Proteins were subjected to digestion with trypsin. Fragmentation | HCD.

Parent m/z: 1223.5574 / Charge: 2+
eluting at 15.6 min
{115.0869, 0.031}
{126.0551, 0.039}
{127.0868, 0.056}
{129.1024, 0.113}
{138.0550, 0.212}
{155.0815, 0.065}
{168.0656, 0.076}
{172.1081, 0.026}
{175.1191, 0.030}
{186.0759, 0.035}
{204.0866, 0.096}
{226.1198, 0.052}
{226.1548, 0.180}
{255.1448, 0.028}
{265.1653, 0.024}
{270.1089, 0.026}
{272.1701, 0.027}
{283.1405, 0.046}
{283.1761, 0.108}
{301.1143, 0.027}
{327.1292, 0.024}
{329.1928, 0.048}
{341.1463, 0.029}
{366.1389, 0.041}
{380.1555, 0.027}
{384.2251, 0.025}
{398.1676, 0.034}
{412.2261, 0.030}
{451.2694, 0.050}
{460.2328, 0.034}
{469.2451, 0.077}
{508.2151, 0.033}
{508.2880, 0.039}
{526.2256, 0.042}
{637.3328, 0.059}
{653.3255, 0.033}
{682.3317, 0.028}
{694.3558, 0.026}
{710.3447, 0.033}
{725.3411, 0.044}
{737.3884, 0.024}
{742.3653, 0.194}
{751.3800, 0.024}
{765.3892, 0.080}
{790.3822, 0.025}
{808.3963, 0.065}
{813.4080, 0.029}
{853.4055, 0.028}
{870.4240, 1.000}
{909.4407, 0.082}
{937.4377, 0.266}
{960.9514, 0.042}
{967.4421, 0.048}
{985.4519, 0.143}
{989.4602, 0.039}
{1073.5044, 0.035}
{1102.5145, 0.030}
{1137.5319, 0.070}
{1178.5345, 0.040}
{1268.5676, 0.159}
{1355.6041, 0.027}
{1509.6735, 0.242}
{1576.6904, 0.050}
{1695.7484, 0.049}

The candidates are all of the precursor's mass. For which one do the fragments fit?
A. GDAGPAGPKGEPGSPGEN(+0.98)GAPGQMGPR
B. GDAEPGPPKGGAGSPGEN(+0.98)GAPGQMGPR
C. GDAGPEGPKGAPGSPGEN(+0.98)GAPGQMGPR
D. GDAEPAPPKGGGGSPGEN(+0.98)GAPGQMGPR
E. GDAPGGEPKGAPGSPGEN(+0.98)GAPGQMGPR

Candidate A.

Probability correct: 99%
Explained peaks: int(GP-CO) at 127.0868, int(GP) at 155.0815, y1 at 175.1191, int(AGP) at 226.1198, int(PK) at 226.1548, y2-NH3 at 255.1448, y2 at 272.1701, int(PGQ) at 283.1405, int(GPK) at 283.1761, b4 at 301.1143, y3 at 329.1928, int(DAGP) at 341.1463, b5-H2O at 380.1555, b5 at 398.1676, int(PAGPK) at 451.2694, y4 at 460.2328, b7-H2O at 508.2151, int(PAGPKG) at 508.2880, b7 at 526.2256, y7-NH3 at 725.3411, y7 at 742.3653, b9 at 751.3800, b10-H2O at 790.3822, b10 at 808.3963, y8 at 813.4080, y9-NH3 at 853.4055, y9 at 870.4240, a11 at 909.4407, b11 at 937.4377, y20^2 at 960.9514, y10 at 985.4519, y21^2 at 989.4602, y23^2 at 1073.5044, y25^2 at 1137.5319, b14 at 1178.5345, y13 at 1268.5676, y14 at 1355.6041, y16 at 1509.6735, b18 at 1576.6904, y18 at 1695.7484